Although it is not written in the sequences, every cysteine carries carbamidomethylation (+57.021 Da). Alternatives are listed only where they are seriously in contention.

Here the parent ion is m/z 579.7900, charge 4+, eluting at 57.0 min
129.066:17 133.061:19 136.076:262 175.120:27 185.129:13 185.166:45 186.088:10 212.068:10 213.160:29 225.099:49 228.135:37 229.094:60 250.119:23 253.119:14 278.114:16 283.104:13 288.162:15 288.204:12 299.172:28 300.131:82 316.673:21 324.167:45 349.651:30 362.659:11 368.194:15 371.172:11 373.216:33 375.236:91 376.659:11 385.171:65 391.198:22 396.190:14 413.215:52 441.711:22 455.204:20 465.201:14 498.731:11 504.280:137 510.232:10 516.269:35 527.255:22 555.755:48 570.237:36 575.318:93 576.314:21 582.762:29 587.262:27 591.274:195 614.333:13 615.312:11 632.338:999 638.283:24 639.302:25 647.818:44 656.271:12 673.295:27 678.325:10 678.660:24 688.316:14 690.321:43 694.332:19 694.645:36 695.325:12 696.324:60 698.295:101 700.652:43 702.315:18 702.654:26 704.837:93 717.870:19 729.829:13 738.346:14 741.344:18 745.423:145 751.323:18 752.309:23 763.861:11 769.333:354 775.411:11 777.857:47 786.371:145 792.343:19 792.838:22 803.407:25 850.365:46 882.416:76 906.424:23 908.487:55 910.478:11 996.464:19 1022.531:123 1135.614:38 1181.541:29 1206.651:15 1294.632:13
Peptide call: SHVMDQAINNAINYLGAESLR [0.99]
PTMs: none
Molecular formula: C98H158N30O33S
Monoisotopic mass: 2315.1328 Da
Error: -0.8 ppm
Source protein: DNA-binding protein Ikaros (IKZF1, Q13422)
Location: 308-328
Taxon: Homo sapiens
Explained peaks: 129.07: internal GA, 136.08: Y immonium, 175.12: y1, 185.13: internal AI, 186.09: internal NA, 225.10: b2, 228.14: internal IN, 229.09: internal NN, 250.12: internal NY-28, 278.11: internal NY, 288.16: y5^2, 288.20: y2, 299.17: internal AIN, 300.13: internal NNA, 316.67: y6^2, 324.17: b3, 349.65: b6^2, 373.22: y7^2, 375.24: y3, 376.66: b7-17^2, 385.17: b7^2, 391.20: internal INY, 413.22: internal AINN, 441.71: b8^2, 455.20: b4, 498.73: b9^2, 504.28: y4, 555.76: b10^2, 570.24: b5, 575.32: y5, 582.76: b11-17^2, 591.27: b11^2, 614.33: y6-18, 615.31: y6-17, 632.34: y6, 639.30: b12-17^2, 647.82: b12^2, 696.32: b13-17^2, 698.30: b6, 704.84: b13^2, 717.87: y13^2, 745.42: y7, 751.32: b7-18, 752.31: b7-17, 769.33: b7, 777.86: b14-17^2, 786.37: b14^2, 882.42: b8, 908.49: y8, 996.46: b9, 1022.53: y9, 1135.61: y10, 1181.54: b11, 1206.65: y11, 1294.63: b12

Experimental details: Source species: Homo sapiens. The digest was prepared with trypsin. MS2 fragmentation method: HCD.